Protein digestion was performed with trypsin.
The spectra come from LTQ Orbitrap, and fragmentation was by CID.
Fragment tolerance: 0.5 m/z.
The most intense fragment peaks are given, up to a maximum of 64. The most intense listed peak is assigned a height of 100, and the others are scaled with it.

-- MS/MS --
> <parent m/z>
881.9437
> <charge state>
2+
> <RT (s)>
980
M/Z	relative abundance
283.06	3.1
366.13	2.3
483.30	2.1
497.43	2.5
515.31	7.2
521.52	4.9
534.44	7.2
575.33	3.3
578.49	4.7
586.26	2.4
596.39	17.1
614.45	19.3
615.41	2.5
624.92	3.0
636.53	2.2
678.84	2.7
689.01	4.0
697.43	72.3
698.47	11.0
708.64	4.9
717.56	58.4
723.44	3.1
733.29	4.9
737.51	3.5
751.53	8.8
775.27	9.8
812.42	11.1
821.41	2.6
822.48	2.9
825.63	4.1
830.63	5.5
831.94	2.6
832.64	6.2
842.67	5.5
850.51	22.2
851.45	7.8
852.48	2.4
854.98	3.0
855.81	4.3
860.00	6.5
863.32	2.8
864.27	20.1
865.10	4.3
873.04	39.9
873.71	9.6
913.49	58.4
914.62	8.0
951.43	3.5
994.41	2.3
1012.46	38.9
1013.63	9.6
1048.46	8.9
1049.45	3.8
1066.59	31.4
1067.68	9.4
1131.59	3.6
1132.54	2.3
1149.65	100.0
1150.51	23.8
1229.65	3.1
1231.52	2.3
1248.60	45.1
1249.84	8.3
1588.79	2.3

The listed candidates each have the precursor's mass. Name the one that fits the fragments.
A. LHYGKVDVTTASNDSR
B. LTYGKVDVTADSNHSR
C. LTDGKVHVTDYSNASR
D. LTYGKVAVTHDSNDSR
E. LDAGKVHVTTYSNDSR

Candidate C. Number of matched b and y ions: 8 for A, 5 for B, 21 for C, 10 for D and 7 for E.

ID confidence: 99%
Peak assignments: {"534.44": "y5", "697.43": "y6", "812.42": "y7", "913.49": "y8", "1012.46": "y9", "1149.65": "y10", "575.33": "y10^2", "1248.60": "y11", "624.92": "y11^2", "689.01": "y12^2", "717.56": "y13^2", "775.27": "y14^2", "825.63": "y15^2", "515.31": "b5", "614.45": "b6", "751.53": "b7", "850.51": "b8", "1066.59": "b10", "1229.65": "b11", "1588.79": "b15", "1131.59": "y10-H2O", "497.43": "b5-H2O", "596.39": "b6-H2O", "832.64": "b8-H2O", "723.44": "a7", "873.04": "precursor-H2O^2", "615.41": "b6 iso1", "698.47": "y6 iso1", "851.45": "b8 iso1", "914.62": "y8 iso1", "1013.63": "y9 iso1", "1067.68": "b10 iso1", "1150.51": "y10 iso1"}